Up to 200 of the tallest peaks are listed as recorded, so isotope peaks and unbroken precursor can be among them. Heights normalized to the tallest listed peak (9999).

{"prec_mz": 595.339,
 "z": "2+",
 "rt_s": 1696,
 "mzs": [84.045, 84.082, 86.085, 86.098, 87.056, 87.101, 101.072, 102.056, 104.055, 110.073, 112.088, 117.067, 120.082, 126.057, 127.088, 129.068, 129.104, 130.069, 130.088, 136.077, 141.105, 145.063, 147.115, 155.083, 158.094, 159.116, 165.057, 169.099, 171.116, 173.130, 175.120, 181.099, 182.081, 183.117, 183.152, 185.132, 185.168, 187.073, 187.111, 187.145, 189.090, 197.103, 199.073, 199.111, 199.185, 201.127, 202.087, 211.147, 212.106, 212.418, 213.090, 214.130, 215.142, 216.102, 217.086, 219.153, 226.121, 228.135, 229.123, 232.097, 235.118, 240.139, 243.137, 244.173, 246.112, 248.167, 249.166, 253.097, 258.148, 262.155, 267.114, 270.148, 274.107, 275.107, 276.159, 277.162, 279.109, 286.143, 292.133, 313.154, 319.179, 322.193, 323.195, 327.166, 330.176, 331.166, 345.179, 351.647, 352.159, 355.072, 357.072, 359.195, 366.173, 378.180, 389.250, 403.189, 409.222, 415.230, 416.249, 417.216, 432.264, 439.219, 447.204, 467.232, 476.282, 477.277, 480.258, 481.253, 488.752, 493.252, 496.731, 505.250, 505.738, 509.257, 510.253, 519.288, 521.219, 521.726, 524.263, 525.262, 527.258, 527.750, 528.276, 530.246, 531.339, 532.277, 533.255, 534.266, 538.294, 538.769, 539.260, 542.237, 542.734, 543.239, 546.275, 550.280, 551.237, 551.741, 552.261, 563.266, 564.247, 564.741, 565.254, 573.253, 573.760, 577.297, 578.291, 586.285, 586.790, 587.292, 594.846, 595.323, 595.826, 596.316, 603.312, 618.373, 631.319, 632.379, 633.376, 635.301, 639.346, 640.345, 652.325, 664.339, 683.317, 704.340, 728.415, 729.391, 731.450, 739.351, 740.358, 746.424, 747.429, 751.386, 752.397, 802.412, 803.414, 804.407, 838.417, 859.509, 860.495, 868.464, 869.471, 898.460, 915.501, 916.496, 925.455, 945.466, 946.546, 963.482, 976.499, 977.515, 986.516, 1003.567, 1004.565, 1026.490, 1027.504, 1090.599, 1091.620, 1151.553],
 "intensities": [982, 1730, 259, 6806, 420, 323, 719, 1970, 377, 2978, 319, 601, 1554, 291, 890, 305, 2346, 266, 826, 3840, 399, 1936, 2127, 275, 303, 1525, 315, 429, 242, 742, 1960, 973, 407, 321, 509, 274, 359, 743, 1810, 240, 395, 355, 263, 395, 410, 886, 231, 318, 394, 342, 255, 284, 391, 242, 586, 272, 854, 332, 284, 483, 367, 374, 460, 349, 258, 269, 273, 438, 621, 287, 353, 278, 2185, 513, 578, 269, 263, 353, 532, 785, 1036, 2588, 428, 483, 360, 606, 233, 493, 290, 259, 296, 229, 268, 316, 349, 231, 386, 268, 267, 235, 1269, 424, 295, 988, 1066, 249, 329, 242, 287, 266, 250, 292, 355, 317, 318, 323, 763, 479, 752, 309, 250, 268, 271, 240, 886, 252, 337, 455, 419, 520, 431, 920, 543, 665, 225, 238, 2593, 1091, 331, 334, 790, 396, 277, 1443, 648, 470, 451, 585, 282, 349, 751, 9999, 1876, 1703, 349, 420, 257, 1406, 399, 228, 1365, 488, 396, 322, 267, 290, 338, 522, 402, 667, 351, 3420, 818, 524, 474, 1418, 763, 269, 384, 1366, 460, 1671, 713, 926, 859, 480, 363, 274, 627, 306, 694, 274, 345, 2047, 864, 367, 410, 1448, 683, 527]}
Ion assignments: y_1 = 175.120; y_2 = 262.155; y_3 = 319.179; y_4 = 432.264; y_5 = 531.339; y_6 = 632.379; y_7 = 746.424; y_8 = 859.509; y_9 = 946.546; y_10 = 1003.567; y_11 = 1090.599; b_2 = 187.111; b_4 = 331.166; y_1-NH3 = 158.094; y_4-NH3 = 415.230; y_7-H2O = 728.415; y_7-NH3 = 729.391; b_2-H2O = 169.099; b_3-H2O = 226.121; b_4-H2O = 313.154; a_2 = 159.116; int SGS = 232.097; int GSI-H2O = 240.139; int GSI = 258.148; int SGSI = 345.179; imm. L/I = 86.098; imm. N = 87.056; imm. R-NH3 = 112.088; imm. L/I isotope = 87.101; y_7 isotope = 747.429; y_10 isotope = 1004.565
Top hit: VSGSINTVLGSR
Conf.: confident
Modifications: none; Chemical formula: C49H88N16O18; Calculated monoisotopic mass: 1188.6463 Da; Explained intensity: 24%; Bonds covered: 11 of 11; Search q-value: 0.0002; Source protein: Perilipin-2 (PLIN2, Q99541); Precursor neutral mass: 1188.663 Da; Cleavage: one end was not made by the enzyme; Order not shown by the fragments: none

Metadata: The material is from Homo sapiens. Conditions of this sample: strain: HK-2; material: cells; treatment: sodium oxalate. Peptides were generated by digestion with trypsin. Spectra were acquired by HCD fragmentation; the instrument was Q Exactive.